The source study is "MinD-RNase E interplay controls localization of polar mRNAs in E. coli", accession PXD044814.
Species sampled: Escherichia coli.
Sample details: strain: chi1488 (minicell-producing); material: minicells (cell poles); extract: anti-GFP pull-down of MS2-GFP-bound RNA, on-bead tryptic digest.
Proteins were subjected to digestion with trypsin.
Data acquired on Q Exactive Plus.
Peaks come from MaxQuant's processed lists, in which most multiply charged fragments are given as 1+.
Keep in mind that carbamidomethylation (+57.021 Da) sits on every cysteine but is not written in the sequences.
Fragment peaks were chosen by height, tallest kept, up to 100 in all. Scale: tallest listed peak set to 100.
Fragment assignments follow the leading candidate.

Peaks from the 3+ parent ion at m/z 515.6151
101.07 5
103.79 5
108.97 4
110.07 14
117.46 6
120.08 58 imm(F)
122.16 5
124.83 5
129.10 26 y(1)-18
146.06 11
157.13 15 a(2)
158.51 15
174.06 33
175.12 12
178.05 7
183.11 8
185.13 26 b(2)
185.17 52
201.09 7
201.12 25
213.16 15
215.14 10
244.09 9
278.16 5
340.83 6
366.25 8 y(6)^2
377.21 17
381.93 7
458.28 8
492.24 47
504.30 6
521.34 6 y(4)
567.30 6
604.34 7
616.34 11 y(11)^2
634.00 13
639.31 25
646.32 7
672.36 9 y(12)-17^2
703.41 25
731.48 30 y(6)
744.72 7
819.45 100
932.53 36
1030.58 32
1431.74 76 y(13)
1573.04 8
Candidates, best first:
1. IAEVDGNDPLFKVK | probable, 90%
Elemental formula: C70H113N17O22; Mass error: -0.7 ppm; Matched intensity: 30%; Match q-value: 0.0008; Protein match: Bifunctional aspartokinase/homoserine dehydrogenase 1 (thrA, P00561); Residues: 759-772; Species: Escherichia coli; Order taken from the database: V4-D8, P9-L10, F11-K14